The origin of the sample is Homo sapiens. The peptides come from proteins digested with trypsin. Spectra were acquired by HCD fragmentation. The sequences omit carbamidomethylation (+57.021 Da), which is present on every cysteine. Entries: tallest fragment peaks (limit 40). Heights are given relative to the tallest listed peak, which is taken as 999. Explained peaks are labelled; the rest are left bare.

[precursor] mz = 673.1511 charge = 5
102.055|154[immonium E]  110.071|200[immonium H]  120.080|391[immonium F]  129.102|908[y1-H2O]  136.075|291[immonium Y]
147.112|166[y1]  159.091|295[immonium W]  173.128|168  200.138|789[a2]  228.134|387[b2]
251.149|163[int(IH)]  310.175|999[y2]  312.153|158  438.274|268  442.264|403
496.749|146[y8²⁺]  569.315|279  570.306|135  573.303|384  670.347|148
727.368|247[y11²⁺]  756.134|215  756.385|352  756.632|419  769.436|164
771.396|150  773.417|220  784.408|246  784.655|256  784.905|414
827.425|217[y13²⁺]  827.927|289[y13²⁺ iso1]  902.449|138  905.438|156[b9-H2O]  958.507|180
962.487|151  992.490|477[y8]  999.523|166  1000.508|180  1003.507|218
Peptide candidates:
1) NIIHGSDSVKSAEKEISLWFKPEELVDYK, weak
Observed mass: 3360.719 Da